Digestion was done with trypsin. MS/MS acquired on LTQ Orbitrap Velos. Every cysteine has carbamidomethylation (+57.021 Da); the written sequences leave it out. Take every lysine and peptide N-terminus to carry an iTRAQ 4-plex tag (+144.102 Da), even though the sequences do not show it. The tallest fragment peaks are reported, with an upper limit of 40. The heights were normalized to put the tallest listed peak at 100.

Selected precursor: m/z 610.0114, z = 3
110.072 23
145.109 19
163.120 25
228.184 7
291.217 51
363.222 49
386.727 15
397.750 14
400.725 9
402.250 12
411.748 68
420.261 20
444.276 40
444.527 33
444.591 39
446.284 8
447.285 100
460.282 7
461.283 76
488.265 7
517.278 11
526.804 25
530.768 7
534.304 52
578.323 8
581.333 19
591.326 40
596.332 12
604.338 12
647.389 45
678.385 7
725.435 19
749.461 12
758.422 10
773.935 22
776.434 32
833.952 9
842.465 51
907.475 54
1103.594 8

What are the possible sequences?
HGKNPVMELNEK [0.99]

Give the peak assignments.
{"y1": 291.22, "y2": 420.26, "y3": 534.30, "y4": 647.39, "y5": 776.43, "y6": 907.48, "y8": 1103.59, "y11(2+)": 773.94, "b4": 725.44, "b4(2+)": 363.22, "b5(2+)": 411.75, "b6(2+)": 461.28, "b7(2+)": 526.80, "b8(2+)": 591.33, "y2-18": 402.25, "y3-17": 517.28, "y5-18": 758.42, "p-17(3+)": 604.34, "int. GKN": 444.28, "immonium H": 110.07}